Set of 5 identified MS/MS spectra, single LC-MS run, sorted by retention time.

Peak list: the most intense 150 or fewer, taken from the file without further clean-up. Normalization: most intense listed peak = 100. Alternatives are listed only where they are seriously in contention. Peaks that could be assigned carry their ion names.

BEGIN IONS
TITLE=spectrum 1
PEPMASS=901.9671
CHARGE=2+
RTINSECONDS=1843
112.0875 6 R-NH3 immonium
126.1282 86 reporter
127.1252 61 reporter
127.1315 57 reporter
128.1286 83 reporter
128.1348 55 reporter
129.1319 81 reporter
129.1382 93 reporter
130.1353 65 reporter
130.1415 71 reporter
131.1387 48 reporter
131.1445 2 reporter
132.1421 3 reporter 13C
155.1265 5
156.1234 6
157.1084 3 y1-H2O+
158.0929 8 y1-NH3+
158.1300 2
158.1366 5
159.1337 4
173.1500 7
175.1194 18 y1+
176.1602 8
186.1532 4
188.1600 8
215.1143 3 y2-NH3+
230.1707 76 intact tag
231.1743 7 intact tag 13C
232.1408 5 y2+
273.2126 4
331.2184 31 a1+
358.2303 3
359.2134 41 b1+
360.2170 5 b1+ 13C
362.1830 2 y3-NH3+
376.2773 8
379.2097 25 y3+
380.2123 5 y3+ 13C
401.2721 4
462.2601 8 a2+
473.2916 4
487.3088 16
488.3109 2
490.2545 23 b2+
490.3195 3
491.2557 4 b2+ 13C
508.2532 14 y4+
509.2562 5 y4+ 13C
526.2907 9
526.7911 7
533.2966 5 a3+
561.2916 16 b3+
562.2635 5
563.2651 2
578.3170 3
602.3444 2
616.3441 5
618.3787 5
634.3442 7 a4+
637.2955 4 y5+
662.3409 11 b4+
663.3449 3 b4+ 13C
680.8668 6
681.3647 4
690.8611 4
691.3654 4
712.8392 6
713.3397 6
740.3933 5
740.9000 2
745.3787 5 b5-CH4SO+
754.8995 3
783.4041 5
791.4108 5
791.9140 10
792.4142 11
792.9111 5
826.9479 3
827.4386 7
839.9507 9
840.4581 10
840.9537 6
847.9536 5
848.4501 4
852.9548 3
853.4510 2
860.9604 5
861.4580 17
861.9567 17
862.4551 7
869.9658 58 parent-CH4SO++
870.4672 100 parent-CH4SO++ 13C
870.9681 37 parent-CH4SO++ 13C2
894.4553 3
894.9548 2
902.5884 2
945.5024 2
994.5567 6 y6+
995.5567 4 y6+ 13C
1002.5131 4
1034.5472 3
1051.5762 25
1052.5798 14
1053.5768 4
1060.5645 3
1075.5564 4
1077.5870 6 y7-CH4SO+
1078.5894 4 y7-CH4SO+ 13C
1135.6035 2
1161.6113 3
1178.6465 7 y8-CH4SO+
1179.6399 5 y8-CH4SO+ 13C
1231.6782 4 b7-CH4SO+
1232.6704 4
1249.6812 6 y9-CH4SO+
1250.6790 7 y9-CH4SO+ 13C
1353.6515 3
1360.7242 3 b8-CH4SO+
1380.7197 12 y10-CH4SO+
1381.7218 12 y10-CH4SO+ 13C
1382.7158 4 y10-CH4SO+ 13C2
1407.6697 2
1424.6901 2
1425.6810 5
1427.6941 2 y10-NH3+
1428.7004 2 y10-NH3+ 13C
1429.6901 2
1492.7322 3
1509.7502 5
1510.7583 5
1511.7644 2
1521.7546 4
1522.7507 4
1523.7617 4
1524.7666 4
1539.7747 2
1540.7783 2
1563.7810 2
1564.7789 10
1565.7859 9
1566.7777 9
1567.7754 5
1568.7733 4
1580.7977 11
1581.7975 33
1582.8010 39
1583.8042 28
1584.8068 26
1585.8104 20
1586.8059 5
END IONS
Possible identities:
1) [TMT6plex]-EMATM[Oxidation]K[TMT6plex]EEFGR, probability 0.99

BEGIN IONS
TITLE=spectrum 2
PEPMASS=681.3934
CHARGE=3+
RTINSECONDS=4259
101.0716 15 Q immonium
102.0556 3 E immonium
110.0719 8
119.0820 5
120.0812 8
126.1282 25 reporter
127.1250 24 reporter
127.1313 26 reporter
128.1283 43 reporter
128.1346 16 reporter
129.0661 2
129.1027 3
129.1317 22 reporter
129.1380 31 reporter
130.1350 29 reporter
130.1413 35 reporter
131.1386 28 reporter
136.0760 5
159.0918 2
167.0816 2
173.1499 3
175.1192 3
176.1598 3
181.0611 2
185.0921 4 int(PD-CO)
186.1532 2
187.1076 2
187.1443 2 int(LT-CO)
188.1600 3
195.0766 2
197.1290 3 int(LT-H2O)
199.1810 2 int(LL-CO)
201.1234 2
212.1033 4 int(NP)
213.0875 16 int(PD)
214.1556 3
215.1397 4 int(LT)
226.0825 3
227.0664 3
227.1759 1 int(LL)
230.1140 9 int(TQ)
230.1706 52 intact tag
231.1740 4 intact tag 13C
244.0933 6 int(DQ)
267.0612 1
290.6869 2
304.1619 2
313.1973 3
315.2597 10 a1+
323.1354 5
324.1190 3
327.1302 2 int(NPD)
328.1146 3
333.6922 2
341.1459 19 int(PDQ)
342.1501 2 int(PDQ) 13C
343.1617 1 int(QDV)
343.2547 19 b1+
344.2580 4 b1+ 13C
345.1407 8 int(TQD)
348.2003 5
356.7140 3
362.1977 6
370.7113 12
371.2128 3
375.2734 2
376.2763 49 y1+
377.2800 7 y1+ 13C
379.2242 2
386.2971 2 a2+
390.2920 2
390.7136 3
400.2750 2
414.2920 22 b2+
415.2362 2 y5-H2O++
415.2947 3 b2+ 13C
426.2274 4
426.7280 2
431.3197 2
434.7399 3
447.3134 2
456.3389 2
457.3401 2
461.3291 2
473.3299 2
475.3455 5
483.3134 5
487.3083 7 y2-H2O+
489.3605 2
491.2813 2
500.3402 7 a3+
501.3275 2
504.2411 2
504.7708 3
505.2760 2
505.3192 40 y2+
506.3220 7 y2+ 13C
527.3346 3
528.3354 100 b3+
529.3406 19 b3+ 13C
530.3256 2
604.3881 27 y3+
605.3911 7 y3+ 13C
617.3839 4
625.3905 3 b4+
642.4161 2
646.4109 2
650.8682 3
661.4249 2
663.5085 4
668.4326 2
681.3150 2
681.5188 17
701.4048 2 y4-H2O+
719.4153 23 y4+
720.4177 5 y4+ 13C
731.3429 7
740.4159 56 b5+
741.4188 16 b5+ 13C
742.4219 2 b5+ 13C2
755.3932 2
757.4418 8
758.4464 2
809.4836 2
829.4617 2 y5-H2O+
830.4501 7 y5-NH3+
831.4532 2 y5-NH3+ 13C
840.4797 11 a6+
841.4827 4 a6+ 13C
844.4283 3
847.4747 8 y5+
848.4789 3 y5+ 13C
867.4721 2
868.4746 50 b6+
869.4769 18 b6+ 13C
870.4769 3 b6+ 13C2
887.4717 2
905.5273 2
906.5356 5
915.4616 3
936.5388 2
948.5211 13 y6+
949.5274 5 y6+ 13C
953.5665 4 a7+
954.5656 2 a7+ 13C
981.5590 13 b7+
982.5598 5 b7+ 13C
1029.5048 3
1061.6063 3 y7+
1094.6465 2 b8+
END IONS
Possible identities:
1) [TMT6plex]-IANPDQLLTQDVEK[TMT6plex], probability 0.99

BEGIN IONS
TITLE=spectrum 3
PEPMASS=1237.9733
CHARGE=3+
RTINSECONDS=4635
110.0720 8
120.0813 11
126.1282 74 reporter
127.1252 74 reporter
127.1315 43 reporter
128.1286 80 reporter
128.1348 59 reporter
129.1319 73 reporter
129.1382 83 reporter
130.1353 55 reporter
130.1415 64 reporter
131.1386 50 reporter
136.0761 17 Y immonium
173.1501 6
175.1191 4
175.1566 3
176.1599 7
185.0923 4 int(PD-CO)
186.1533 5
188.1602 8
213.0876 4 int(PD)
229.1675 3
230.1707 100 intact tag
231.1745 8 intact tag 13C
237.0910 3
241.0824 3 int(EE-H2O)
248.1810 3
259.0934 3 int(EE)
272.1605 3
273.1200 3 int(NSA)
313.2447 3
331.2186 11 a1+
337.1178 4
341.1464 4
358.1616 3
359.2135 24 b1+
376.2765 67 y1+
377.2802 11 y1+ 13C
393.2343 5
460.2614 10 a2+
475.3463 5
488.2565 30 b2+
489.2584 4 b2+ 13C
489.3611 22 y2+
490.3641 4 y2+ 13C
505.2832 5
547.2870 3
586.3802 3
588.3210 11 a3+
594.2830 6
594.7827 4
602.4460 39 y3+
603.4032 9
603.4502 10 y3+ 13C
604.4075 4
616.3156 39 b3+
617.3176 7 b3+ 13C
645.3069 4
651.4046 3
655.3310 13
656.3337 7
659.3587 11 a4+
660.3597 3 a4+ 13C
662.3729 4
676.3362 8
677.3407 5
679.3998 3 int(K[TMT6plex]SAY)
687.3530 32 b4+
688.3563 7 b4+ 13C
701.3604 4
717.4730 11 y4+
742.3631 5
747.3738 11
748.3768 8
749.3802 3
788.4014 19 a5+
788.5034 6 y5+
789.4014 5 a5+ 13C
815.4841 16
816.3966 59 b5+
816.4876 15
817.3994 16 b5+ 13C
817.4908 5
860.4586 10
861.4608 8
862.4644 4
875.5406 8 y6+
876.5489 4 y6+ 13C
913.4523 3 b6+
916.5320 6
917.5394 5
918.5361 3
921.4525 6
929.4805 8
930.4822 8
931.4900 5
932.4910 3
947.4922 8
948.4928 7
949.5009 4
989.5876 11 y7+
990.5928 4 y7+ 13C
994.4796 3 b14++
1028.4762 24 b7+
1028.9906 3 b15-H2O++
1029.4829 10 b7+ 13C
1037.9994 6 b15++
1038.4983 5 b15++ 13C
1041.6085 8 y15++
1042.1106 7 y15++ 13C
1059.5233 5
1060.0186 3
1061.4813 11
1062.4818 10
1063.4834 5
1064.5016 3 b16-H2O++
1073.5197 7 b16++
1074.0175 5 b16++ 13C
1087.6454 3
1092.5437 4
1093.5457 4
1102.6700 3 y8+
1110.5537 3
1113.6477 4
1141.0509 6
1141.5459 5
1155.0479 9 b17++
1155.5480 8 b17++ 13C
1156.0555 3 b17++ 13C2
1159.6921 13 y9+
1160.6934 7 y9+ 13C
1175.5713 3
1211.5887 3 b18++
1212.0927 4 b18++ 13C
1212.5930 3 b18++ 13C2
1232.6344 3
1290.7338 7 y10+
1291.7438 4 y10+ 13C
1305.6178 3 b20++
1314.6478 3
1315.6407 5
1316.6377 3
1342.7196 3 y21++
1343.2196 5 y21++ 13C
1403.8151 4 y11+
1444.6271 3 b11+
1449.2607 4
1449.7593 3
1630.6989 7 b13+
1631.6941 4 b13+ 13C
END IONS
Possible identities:
1) [TMT6plex]-EEQAEPDGTEEADK[TMT6plex]SAYLMGLNSADLLK[TMT6plex], probability 0.99

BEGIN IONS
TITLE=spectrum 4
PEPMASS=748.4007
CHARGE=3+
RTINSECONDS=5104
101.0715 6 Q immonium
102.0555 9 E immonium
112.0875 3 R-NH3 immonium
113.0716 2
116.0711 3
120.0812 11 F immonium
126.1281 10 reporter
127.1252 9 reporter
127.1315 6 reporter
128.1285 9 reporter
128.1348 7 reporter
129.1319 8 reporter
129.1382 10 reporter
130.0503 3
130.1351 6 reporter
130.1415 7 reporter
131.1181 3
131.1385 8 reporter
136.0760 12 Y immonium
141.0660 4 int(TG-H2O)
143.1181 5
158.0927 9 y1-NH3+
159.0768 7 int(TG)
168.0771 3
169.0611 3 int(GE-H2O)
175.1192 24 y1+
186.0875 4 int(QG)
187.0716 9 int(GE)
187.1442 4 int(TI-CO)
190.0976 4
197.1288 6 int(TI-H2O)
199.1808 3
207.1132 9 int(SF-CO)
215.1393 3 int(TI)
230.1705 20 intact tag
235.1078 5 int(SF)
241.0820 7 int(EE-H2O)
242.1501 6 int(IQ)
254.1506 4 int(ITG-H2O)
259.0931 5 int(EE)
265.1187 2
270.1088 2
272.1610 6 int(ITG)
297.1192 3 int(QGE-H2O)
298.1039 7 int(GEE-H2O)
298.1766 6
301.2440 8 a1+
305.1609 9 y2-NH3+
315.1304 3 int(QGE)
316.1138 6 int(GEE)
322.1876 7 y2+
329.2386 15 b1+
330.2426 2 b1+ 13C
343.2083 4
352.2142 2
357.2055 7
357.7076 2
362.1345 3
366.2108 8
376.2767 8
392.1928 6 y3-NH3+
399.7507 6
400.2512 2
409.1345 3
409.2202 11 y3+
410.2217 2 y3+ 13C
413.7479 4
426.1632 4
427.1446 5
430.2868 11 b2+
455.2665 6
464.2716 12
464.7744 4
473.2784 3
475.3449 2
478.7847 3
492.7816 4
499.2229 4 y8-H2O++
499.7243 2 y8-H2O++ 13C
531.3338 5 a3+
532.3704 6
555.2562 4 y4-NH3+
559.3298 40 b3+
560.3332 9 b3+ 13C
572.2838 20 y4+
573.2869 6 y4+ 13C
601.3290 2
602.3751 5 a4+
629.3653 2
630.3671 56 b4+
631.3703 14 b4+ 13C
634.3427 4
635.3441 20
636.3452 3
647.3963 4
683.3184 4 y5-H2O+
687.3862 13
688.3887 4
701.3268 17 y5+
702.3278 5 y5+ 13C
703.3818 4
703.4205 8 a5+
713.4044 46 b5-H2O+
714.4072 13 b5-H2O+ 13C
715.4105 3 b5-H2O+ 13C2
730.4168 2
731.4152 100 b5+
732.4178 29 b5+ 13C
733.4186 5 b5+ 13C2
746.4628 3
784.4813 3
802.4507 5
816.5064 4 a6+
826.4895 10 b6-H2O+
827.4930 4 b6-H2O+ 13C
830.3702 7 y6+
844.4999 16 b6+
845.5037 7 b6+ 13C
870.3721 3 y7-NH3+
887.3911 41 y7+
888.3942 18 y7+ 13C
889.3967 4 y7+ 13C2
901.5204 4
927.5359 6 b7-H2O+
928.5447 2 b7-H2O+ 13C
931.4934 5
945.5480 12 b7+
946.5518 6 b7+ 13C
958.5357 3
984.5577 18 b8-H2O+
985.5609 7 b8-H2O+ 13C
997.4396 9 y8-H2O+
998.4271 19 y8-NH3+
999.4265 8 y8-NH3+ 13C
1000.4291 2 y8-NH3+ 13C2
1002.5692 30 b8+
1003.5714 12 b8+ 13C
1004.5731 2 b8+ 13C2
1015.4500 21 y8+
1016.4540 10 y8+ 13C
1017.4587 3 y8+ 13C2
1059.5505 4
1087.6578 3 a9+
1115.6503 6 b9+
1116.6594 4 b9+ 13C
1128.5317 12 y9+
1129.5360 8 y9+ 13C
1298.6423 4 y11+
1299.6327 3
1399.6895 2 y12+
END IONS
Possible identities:
1) [TMT6plex]-VTEATITGLIQGEEYSFR, probability 0.99

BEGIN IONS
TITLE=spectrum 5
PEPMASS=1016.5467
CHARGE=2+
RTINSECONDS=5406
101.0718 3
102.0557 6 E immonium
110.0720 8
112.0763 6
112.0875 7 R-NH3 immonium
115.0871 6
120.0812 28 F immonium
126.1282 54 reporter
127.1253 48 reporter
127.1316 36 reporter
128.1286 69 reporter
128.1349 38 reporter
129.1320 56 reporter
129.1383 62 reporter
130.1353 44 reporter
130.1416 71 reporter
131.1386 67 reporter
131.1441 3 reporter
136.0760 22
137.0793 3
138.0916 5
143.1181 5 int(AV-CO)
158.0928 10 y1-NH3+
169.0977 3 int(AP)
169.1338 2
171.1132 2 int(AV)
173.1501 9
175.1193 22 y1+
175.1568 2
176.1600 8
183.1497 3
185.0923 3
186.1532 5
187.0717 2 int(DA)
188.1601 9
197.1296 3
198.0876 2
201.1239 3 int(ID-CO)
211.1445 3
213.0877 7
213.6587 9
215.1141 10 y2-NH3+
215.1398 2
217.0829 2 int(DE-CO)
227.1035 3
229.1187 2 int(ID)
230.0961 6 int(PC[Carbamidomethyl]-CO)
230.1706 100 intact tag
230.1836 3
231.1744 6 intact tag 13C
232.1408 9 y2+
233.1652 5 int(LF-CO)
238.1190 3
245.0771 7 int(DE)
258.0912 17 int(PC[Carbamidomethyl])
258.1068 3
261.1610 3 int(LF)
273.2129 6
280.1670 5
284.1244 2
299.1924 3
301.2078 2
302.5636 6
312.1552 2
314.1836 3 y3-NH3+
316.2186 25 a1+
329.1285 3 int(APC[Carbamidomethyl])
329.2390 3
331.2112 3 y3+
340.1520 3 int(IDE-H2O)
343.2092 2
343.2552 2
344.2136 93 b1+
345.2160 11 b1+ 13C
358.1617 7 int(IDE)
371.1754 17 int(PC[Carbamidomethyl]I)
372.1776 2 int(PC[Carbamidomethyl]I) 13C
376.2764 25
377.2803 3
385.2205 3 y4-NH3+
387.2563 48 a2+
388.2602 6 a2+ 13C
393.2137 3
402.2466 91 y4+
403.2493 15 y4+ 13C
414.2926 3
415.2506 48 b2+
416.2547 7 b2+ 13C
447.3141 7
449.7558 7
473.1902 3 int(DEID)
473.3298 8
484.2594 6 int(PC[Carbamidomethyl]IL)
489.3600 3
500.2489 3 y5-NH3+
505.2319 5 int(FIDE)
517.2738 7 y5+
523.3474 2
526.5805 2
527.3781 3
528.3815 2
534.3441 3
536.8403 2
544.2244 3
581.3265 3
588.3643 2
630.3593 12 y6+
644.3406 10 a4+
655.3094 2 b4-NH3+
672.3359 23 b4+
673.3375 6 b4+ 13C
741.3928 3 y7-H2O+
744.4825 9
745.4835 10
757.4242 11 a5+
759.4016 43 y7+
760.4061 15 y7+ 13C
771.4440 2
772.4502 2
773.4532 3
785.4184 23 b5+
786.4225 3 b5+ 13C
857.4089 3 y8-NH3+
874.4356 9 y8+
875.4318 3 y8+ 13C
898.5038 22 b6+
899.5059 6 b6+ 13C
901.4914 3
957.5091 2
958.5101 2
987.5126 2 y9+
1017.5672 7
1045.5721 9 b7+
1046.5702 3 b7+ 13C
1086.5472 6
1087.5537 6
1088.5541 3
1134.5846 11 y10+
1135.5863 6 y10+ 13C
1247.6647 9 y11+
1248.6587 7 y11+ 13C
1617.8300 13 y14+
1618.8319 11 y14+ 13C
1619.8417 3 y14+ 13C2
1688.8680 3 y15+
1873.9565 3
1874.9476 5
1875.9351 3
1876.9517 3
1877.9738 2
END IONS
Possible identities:
1) [TMT6plex]-NAPC[Carbamidomethyl]ILFIDEIDAVGR, probability 0.99

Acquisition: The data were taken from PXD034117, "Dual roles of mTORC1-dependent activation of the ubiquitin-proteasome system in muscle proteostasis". Taxon: Mus musculus. Experimental condition: material: skeletal muscle. Proteins were subjected to digestion with trypsin. Analysis was carried out on Q Exactive HF.